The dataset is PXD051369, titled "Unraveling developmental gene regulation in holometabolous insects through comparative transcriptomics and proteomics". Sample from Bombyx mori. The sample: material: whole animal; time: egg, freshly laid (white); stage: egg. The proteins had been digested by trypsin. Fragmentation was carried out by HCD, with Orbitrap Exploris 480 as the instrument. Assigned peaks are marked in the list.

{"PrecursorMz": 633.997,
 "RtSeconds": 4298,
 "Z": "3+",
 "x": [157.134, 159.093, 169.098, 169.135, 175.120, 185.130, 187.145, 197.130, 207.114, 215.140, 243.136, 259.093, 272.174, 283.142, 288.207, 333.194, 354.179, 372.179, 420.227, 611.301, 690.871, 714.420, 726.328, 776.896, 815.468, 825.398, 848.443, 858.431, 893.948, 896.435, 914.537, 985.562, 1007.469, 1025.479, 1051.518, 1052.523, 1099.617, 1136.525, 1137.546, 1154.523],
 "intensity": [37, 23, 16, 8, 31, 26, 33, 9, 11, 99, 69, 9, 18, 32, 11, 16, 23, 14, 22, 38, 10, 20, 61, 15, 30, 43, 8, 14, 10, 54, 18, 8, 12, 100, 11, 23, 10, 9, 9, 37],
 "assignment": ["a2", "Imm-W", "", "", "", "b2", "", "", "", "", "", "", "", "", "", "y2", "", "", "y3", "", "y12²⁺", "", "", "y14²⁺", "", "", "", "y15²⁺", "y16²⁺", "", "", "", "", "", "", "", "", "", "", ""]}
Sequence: IAYGDGVD(-h2o)KHTELVSWK
Confidence: outside chance
Not ruled out: IAYGDGVDKHT(-h2o)ELVSWK - outside chance; IAYGDGVDKHTE(-h2o)LVSWK - outside chance
Measured neutral mass: 1898.969 Da